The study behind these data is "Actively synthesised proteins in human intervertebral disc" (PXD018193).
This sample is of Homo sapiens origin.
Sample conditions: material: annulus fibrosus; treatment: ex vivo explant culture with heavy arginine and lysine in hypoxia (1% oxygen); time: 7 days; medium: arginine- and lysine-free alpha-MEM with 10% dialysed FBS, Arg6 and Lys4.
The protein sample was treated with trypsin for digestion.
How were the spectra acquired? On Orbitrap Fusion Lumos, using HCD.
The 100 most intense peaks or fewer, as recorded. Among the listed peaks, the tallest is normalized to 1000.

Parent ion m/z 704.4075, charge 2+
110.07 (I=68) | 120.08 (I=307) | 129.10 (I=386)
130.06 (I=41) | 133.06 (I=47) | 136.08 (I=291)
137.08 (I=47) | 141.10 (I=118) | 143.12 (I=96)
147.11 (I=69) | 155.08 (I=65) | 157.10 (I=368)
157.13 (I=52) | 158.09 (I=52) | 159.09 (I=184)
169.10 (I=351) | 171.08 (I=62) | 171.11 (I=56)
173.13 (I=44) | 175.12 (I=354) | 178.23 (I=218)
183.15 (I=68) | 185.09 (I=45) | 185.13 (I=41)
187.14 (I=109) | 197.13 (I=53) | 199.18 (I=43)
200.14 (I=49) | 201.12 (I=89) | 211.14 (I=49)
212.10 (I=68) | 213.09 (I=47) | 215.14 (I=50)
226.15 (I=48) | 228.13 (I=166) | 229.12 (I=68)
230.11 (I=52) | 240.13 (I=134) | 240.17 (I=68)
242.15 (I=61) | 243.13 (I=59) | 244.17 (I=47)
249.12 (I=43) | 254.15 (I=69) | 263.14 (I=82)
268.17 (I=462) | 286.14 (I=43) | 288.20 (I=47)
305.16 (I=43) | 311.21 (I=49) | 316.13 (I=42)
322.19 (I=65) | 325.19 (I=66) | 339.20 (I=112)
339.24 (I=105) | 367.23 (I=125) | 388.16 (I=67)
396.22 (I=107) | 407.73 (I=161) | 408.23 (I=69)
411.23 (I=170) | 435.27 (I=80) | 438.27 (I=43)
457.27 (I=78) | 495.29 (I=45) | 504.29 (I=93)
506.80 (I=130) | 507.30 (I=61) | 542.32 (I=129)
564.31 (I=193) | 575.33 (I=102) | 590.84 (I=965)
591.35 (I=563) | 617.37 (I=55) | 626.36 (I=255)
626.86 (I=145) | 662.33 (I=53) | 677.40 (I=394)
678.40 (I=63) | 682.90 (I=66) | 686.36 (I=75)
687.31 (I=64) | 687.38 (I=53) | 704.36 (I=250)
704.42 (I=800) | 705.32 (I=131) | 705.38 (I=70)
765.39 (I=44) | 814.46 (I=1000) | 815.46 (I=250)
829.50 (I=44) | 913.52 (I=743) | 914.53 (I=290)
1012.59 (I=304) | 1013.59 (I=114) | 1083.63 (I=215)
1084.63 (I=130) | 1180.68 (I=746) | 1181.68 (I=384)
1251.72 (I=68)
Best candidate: (carb)-IAPAVVHIELFR - 0.90
PTMs: carbamylation on the N-terminus
Error: -2.1 ppm
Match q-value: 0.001
Species: Homo sapiens
Neutral mass: 1406.800 Da
Order taken from the database: none
Assigned peaks:
175.12 → y1
322.19 → y2
435.27 → y3
564.31 → y4
677.40 → y5
814.46 → y6
407.73 → y6(2+)
913.52 → y7
457.27 → y7(2+)
1012.59 → y8
506.80 → y8(2+)
1083.63 → y9
542.32 → y9(2+)
1180.68 → y10
590.84 → y10(2+)
1251.72 → y11
626.36 → y11(2+)
157.10 → b1
228.13 → b2
325.19 → b3
396.22 → b4
495.29 → b5
158.09 → y1-NH3
305.16 → y2-NH3
129.10 → a1
200.14 → a2
141.10 → int(AP-CO)
143.12 → int(AV-CO)
169.10 → int(AP)
171.11 → int(AV)
215.14 → int(IE-CO)
240.13 → int(APA)
243.13 → int(IE)
268.17 → int(PAV)
339.20 → int(APAV)
367.23 → int(PAVV)
504.29 → int(PAVVH)
617.37 → int(PAVVHI)
110.07 → H immonium
120.08 → F immonium
408.23 → y6(2+) M+1
507.30 → y8(2+) M+1
591.35 → y10(2+) M+1
626.86 → y11(2+) M+1
678.40 → y5 M+1
815.46 → y6 M+1
914.53 → y7 M+1
1013.59 → y8 M+1
1084.63 → y9 M+1
1181.68 → y10 M+1